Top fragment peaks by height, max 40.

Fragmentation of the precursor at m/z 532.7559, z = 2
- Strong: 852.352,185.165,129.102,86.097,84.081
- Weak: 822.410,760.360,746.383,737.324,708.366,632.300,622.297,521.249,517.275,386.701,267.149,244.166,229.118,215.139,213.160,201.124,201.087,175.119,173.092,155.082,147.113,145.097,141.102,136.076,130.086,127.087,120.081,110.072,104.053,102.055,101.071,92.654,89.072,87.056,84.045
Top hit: VIDDTNMTR
Assignment confidence: 99%
Mods: none; Elemental formula: C42H73N13O17S; Theoretical neutral mass: 1063.4968 Da; Share of listed intensity explained: 55%; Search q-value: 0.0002; Protein: Keratin 18b (LOC115584132, A0A671XAV3); Location: 197-205; Organism: Sparus aurata; Neutral mass: 1063.497 Da
Fragment matches:
L/I immonium 86.10
N immonium 87.06
M immonium 104.05
y1 175.12
a2 185.17
internal ID-CO 201.12
b2 213.16
internal ID 229.12
y4 521.25
y5 622.30
y6 737.32
y7 852.35

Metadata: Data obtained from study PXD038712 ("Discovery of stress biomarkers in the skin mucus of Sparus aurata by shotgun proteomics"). The sample originates from Sparus aurata. Experimental condition: material: skin mucus; treatment: hypoxia. The peptides result from digestion with trypsin. Acquisition was done on Q Exactive.